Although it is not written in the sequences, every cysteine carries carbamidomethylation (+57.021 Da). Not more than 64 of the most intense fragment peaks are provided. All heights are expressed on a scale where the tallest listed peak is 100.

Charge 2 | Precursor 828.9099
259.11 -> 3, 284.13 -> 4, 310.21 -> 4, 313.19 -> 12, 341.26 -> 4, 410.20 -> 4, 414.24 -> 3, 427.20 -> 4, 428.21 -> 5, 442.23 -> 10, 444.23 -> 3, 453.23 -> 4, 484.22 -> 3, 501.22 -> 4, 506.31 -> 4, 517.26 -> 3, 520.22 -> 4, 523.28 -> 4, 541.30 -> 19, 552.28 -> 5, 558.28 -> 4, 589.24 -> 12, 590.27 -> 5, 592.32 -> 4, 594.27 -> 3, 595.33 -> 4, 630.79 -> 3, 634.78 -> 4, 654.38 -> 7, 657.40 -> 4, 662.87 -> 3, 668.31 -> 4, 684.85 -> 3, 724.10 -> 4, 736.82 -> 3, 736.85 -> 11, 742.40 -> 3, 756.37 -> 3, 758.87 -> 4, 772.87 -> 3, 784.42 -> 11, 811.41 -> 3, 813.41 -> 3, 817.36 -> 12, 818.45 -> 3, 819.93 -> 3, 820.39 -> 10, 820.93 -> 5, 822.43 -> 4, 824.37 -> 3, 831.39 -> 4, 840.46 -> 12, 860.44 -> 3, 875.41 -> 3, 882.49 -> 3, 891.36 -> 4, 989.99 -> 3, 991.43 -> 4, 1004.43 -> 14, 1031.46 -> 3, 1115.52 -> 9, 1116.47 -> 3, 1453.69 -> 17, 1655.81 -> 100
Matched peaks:
ion	m/z
b3	313.19
a4	414.24
AQEV internal	428.21
b4	442.23
b5-H2O	523.28
b5	541.30
y5	589.24
b6	654.38
y12++	736.85
y7	817.36
parent-NH3++	820.39
b7	840.46
Likeliest peptide: LAQEVLWDISN[Ammonia-loss]EEK
Conf.: 0.35

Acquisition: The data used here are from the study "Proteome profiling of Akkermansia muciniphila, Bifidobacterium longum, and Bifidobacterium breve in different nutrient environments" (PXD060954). This sample is of Akkermansia muciniphila ATCC BAA-835 origin. The sample: strain: ATCC BAA-835; treatment: monoculture; medium: BHI base medium; material: cell pellet; time: 24 h. The proteins underwent trypsin digestion. Instrument used: timsTOF Pro.